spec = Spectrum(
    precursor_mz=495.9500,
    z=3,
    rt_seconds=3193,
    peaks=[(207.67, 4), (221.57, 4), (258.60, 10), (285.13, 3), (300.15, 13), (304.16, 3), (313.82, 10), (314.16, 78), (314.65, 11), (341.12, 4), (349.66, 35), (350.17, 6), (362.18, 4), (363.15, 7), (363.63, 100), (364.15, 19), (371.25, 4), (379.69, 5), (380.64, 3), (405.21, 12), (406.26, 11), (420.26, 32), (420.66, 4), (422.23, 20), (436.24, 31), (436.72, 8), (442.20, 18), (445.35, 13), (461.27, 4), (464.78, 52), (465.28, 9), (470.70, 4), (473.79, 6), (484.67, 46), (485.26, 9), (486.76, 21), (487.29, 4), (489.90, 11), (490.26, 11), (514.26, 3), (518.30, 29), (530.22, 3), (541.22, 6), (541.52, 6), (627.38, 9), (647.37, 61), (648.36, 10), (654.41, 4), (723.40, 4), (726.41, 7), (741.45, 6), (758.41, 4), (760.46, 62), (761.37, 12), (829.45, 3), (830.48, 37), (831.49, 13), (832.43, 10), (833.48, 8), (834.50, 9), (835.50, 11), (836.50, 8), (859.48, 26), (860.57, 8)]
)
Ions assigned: 304.16 [y2], 405.21 [y3], 518.30 [y4], 647.37 [y5], 760.46 [y6], 859.48 [y7], 442.20 [b1], 627.38 [b3], 314.16 [b3++], 726.41 [b4], 363.63 [b4++], 420.26 [b5++], 484.67 [b6++], 541.52 [b7++], 490.26 [precursor-H2O+++], 648.36 [y5 13C], 761.37 [y6 13C], 860.57 [y7 13C]
Candidates, best first:
- (tmtpro)-HGQVLELTER (99%)
Molecular formula: C58[13C]7H109N17[15N]2O20; Theoretical neutral mass: 1484.8272 Da; Mass error: +0.7 ppm; Matched intensity: 53%; Bonds covered: 7 of 9; Protein: Phosphatase (KY5_4167, A0A291QCK8); Protein positions: 541-550; Protein's organism: Streptomyces formicae; Precursor neutral mass: 1484.828 Da

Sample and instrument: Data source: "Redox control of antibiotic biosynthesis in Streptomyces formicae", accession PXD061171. The analysed material came from Streptomyces formicae. Digestion protease: trypsin. Mass spectrometer Orbitrap Eclipse, fragmentation CID. Fragment tolerance: 0.5 m/z.